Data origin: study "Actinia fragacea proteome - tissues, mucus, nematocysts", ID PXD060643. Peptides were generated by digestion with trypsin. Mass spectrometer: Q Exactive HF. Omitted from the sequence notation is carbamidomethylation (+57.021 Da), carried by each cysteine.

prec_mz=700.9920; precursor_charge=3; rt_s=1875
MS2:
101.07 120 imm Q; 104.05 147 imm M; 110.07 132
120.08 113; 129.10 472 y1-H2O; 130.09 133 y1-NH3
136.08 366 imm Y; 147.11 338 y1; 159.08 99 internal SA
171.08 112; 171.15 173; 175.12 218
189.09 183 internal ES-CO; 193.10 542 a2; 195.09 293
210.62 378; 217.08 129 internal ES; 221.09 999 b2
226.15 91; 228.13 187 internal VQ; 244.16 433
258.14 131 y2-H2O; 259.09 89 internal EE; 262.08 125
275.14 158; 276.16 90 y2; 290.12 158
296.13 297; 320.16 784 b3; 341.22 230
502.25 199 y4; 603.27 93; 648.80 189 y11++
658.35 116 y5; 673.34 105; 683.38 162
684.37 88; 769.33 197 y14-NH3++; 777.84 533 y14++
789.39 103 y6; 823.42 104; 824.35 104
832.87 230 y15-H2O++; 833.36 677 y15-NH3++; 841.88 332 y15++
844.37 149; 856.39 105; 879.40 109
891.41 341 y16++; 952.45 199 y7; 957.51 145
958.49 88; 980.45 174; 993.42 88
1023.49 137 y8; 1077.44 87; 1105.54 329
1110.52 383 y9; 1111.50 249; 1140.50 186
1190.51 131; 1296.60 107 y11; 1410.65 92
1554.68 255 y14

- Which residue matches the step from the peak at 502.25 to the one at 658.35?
  Observed difference: 156.10. Matching residue: arginine (R). Residue mass: 156.10.

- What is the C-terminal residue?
  K = lysine.

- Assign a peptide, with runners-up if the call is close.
    GYVVQGSNGESAYMRPEEK, 99%

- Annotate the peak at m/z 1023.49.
  You are looking at y8 at m/z 1023.49, which corresponds to the last 8 residues (AYMRPEEK), charge 1+.

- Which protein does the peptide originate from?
  4-hydroxy-2-oxoglutarate aldolase, mitochondrial (LOC116307006, A0A6P8J0M2, Actinia tenebrosa), residues 102 to 120.

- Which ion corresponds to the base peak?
  For m/z 221.09, the assignment is b2: the first 2 residues (GY), charge 1+.

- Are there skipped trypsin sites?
  No.